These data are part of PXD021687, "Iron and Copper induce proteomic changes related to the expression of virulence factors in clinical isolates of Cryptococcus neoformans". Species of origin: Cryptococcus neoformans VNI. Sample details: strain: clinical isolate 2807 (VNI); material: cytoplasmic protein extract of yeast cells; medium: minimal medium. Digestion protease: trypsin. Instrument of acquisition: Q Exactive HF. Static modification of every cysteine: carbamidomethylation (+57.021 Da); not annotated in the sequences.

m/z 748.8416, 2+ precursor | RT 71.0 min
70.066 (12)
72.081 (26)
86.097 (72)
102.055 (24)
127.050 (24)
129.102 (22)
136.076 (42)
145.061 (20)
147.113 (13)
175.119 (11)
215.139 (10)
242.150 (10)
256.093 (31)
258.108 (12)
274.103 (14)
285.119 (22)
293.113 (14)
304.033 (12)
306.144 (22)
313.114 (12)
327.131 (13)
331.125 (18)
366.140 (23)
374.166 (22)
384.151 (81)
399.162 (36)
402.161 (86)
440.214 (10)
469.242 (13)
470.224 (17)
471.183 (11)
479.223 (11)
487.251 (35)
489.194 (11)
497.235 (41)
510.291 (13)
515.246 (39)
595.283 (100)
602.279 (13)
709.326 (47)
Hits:
1. GSEGAISWNPVNHE | 99%
Mods: none
Elemental formula: C64H93N19O23
Backbone bonds with an ion: 10 of 13
From protein: Aldo-keto reductase (CNAG_01615, J9W167)
Position in protein: 271-284
Neutral mass: 1495.669 Da
Assigned peaks:
imm(P) 70.066
imm(V) 72.081
imm(L/I) 86.097
imm(E) 102.055
b2-H2O 127.050
b2 145.061
internal GAI 242.150
b3-H2O 256.093
internal EGA 258.108
b3 274.103
y2 285.119
b4-H2O 313.114
b4 331.125
a5 374.166
b5-H2O 384.151
y3 399.162
b5 402.161
a6 487.251
b6-H2O 497.235
b6 515.246
y5 595.283
b7 602.279
y6 709.326